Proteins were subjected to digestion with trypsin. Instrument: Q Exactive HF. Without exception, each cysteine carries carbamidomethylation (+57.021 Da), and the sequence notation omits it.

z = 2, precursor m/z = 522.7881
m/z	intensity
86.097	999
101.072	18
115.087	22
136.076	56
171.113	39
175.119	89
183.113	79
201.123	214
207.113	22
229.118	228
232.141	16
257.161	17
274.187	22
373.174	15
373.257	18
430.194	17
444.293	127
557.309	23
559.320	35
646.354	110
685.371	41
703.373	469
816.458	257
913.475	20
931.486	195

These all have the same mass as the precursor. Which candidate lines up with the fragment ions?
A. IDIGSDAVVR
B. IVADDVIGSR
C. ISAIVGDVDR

Answer A: IDIGSDAVVR. Matches (b and y ions) = 10 for A, 3 for B and 3 for C.

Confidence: very strong
Peak labels: 86.10 [imm. L/I], 703.37 [y7], 816.46 [y8], 229.12 [b2], 201.12 [a2], 931.49 [y9], 444.29 [y4], 646.35 [y6], 175.12 [y1], 171.11 [internal IG], 559.32 [y5], 274.19 [y2], 913.48 [y9-18], 373.26 [y3], 257.16 [y2-17], 373.17 [internal DIGS]